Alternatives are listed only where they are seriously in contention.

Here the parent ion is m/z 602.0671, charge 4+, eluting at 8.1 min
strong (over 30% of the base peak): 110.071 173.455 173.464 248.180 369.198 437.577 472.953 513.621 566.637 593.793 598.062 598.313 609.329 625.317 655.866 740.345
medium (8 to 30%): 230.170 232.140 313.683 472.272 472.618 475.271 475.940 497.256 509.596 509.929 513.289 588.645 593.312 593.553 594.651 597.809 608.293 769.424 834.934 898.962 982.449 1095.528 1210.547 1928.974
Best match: (tmt)-NQHQTK(tmt)N(deam)LNQDQQHGR
Conf.: confident
Precursor mass error: +1.3 ppm
Share of listed intensity explained: 49%
Bond coverage: 12 of 15
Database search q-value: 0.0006
From protein: Semenogelin-1 (SEMG1, P04279)
Protein positions: 266-281
Species: Homo sapiens
Neutral mass: 2404.239 Da
Order not shown by the fragments: N1-Q2, T5-K6, G15-R16
Peak annotations:
110.071 immonium H
230.170 tag ion
232.140 y2
369.198 y3
437.577 b7 3+
472.272 b2
475.271 b8 3+
497.256 y4
513.289 b9 3+
513.621 b9 3+ iso1
597.809 precursor-NH3 4+
608.293 y5-NH3
609.329 b3
625.317 y5
655.866 b7 2+
740.345 y6
769.424 b9 2+
834.934 y12 2+
898.962 y13 2+
982.449 y8
1095.528 y9
1210.547 y10

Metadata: Sample species: Homo sapiens. Sample conditions: material: sperm from semen; clinical group: normal. Digestion protease: trypsin. Note that the data were acquired on Orbitrap Fusion with HCD fragmentation.